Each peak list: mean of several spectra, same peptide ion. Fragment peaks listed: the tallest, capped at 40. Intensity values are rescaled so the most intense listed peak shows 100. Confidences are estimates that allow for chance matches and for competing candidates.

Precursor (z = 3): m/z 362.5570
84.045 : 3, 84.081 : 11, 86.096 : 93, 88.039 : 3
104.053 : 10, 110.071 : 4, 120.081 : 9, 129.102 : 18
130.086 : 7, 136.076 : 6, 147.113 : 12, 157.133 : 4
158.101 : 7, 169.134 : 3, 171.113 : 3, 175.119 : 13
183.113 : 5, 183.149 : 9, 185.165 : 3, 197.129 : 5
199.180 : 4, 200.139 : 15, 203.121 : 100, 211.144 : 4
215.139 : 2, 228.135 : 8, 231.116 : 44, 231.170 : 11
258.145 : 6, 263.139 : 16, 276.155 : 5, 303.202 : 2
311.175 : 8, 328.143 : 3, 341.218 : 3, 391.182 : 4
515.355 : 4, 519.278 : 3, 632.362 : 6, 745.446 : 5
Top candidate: INLILKDEK (near certain)
Mods: none
Theoretical neutral mass: 1084.6492 Da
Backbone bonds with an ion: 7 of 8
Protein: Nucleoid occlusion factor SlmA (slmA, P0C093)
Position in protein: 74-82
Species: Escherichia coli
Interpreted peaks: y1 147.113 | y2 276.155 | y3 391.182 | y4 519.278 | y5 632.362 | y6 745.446 | b2 228.135 | b3 341.218 | y1-H2O 129.102 | y1-NH3 130.086 | y2-H2O 258.145 | a2 200.139 | imm. E-H2O 84.045 | imm. K-NH3 84.081 | imm. L/I 86.096 | imm. D 88.039

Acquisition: The sample was prepared from Escherichia coli. The technique used to fragment the peptides was HCD.